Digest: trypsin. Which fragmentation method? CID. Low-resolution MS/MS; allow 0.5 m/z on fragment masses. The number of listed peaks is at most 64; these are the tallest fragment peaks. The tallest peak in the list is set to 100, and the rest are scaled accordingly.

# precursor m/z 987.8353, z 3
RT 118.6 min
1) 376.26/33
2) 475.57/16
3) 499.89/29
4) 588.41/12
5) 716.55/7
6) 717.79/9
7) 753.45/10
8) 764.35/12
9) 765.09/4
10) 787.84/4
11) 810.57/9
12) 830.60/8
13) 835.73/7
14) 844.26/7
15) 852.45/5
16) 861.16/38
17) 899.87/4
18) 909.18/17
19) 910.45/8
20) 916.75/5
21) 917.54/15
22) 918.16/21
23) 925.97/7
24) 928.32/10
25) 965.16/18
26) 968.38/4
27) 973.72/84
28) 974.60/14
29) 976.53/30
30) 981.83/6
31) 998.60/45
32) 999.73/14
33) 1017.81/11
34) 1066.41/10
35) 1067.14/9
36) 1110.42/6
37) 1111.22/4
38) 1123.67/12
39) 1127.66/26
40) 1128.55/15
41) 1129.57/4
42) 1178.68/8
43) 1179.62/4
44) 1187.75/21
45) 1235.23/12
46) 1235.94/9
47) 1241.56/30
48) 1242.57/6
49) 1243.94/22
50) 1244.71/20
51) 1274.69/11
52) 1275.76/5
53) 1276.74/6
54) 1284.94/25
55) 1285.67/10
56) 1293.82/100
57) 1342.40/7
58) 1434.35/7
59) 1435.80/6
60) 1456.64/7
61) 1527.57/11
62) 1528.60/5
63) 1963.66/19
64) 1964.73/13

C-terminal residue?
K (lysine).

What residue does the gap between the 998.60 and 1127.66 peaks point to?
The distance between the peaks is 129.06, which fits the residue mass of glutamate (E), 129.04.

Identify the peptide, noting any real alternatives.
AYHEQLSVAEITNAC(+57.02)FEPANQLVK(+229.16) (near certain)

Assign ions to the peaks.
y1: 376.26
y7(2+): 499.89
y3: 588.41
y4: 716.55
y10(2+): 717.79
y11(2+): 753.45
b14(2+): 764.35
y12(2+): 810.57
y5: 830.60
b15(2+): 844.26
y13(2+): 861.16
b8-H2O: 910.45
y14(2+): 917.54
b16(2+): 918.16
b8: 928.32
b17-H2O(2+) or y15-NH3(2+): 973.72
y7: 998.60
y7 isotope: 999.73
y16(2+): 1017.81
b19(2+): 1066.41
y17(2+): 1067.14
b20(2+): 1123.67
y8: 1127.66
b21-H2O(2+): 1178.68
b21(2+): 1187.75
b22-H2O(2+): 1235.23
b11: 1241.56
b11 isotope: 1242.57
b22(2+): 1243.94
y9: 1274.69
y9 isotope: 1275.76
b23(2+): 1293.82
b13: 1456.64